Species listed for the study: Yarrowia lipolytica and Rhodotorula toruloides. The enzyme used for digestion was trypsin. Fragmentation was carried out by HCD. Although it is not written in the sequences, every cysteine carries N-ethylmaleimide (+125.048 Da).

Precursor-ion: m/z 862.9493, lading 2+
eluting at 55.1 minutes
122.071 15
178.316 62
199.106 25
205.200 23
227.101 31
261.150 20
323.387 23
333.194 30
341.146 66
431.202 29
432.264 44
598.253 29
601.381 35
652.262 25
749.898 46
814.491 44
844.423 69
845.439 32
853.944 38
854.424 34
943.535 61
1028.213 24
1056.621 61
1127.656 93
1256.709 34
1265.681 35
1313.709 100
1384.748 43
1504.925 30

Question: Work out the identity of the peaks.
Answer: y5 (601.38), y7 (814.49), y8 (943.54), y9 (1056.62), y10 (1127.66), y11 (1256.71), y12 (1313.71), y13 (1384.75), y14(2+) (749.90), b2 (227.10), b3 (341.15), b6 (598.25), b7-NH3 (652.26), a2 (199.11), p-H2O(2+) (853.94), p-NH3(2+) (854.42)

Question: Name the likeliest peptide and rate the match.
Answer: PENAGEAIENVGQLRK - 0.99

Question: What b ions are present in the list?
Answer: b2, b3 and b6.

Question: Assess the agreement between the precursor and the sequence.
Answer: The m/z calculates to 862.9499, so the error is -0.7 ppm.

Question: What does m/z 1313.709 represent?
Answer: m/z 1313.709: y12, the last 12 residues (GEAIENVGQLRK), charge 1+.

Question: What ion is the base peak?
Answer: Peak at m/z 1313.709, assigned y12: the last 12 residues (GEAIENVGQLRK), charge 1+.